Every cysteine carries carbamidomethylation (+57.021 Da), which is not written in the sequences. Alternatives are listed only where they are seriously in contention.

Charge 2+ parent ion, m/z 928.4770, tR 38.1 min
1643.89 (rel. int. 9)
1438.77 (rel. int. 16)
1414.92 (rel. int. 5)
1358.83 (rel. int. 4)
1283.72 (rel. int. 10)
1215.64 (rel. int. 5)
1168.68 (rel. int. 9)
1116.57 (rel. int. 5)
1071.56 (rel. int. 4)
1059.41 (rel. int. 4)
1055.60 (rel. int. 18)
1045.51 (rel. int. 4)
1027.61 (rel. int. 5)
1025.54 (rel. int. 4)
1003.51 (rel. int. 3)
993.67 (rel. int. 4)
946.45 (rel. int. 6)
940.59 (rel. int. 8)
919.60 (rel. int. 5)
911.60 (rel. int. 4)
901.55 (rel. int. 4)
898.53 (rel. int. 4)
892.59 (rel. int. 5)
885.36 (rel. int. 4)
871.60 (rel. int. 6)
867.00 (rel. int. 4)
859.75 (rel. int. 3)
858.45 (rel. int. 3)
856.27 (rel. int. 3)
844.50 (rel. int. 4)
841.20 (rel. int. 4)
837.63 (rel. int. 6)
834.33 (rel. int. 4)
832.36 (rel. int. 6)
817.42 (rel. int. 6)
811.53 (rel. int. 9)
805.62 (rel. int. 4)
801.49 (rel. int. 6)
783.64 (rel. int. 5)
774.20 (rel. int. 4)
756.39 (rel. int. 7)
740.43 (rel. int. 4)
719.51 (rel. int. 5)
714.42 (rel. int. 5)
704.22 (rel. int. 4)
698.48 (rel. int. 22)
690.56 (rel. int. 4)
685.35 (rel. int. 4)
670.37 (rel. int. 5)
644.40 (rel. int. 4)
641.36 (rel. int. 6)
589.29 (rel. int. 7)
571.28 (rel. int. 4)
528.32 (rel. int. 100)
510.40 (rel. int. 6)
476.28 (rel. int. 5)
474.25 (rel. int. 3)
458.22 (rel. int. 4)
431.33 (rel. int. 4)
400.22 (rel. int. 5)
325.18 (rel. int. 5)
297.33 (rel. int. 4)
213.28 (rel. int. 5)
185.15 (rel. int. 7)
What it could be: {"VLGGDMDLDEIGIPGGIGK": "99%"}
Modified residues: none
Molecular formula: C80H134N20O28S
Theoretical neutral mass: 1854.9397 Da
Error: -0.1 ppm
Explained intensity: 54%
Backbone bonds with an ion: 10 of 18
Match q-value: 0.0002
Measured neutral mass: 1854.939 Da
Order not fixed by the main ion series: V1-L2, G3-M6, G15-K19
Peaks accounted for: a2 at 185.15 | b2 at 213.28 | y5 at 431.33 | y6-H2O at 510.40 | y6 at 528.32 | y7 at 641.36 | b7-H2O at 670.37 | y8 at 698.48 | b8 at 801.49 | y9 at 811.53 | b9-H2O at 898.53 | p-H2O 2+ at 919.60 | y10 at 940.59 | b10-H2O at 1027.61 | b10 at 1045.51 | y11 at 1055.60 | y12 at 1168.68 | b12 at 1215.64 | y13 at 1283.72 | y17 at 1643.89

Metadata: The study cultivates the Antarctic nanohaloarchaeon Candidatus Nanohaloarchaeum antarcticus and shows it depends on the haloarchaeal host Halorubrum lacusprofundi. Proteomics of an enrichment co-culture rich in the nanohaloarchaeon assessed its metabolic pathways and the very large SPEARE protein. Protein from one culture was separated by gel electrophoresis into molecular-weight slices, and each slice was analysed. Sample conditions: run type: fraction series; organism: Candidatus Nanohaloarchaeum antarcticus with Halorubrum lacusprofundi (enrichment co-culture); material: cells (whole cell protein extract); extract: SDS-PAGE gel slice, in-gel trypsin digest; fraction: gel slice 95-175 kDa. Peptides were produced with trypsin as the protease. These spectra were measured on Orbitrap Fusion Lumos. Fragments were measured at unit resolution, so match them within 0.5 m/z.